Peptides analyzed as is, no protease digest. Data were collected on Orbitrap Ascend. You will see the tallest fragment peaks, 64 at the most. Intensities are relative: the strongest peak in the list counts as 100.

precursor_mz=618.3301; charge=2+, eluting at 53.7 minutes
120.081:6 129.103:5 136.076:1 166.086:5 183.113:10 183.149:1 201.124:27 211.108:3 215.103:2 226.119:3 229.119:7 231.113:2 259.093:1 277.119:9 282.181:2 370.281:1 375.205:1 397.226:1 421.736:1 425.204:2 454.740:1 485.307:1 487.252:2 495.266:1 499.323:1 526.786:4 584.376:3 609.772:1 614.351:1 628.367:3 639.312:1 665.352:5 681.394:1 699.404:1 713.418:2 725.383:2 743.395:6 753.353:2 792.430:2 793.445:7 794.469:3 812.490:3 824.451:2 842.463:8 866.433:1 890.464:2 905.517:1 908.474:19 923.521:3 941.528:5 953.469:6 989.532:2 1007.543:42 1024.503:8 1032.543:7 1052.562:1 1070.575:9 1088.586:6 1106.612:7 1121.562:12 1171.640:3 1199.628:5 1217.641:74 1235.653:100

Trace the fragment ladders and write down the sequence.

The neutral mass calculated from the precursor m/z 618.3301 and charge 2+ is 1234.646 Da.

y series, reading in from the C-terminus, initial value water plus a proton (19.018):
y1 166.086: +147.068 = F
y? 665.352: +499.266 = a gap of unknown composition
y? 793.445: +128.093 = K
y? 908.474: +115.029 = D
y? 1007.543: +99.069 = V
y? 1106.612: +99.069 = V
From the final y ion to the full peptide (MH+): 129.04 = E

b ladder, read from the N-terminal end, beginning with a proton (1.007):
b2 229.119: +228.112 = perhaps D + L/I, or E + V, or M + P (order unknown)
b? 699.404: +470.285 = a gap of unknown composition
b? 812.490: +113.086 = L/I
b? 941.528: +129.038 = E
b? 1070.575: +129.047 = E
End of the b ladder to MH+ - H2O: 147.07 = F

From b 699.404, y 665.352 and the neutral mass: 128.10 = K

The peptide EVVDKKIEEF is the match, with a theoretical mass of 1234.645 Da. Note that the steps do not separate L from I.

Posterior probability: 0.99
Peak labels: 120.08 is imm F; 166.09 is y1; 201.12 is a2; 211.11 is b2-H2O; 229.12 is b2; 277.12 is y2-H2O; 370.28 is internal KKI; 397.23 is y6²⁺; 425.20 is b4-H2O; 454.74 is y7²⁺; 485.31 is internal DKKI; 495.27 is y8-H2O²⁺; 499.32 is internal KKIE; 526.79 is b9-H2O²⁺; 665.35 is y5; 681.39 is b6-H2O; 699.40 is b6; 793.45 is y6; 812.49 is b7; 890.46 is y7-H2O; 908.47 is y7; 923.52 is b8-H2O; 941.53 is b8; 989.53 is y8-H2O; 1007.54 is y8; 1052.56 is b9-H2O; 1070.58 is b9; 1106.61 is y9; 1235.65 is parent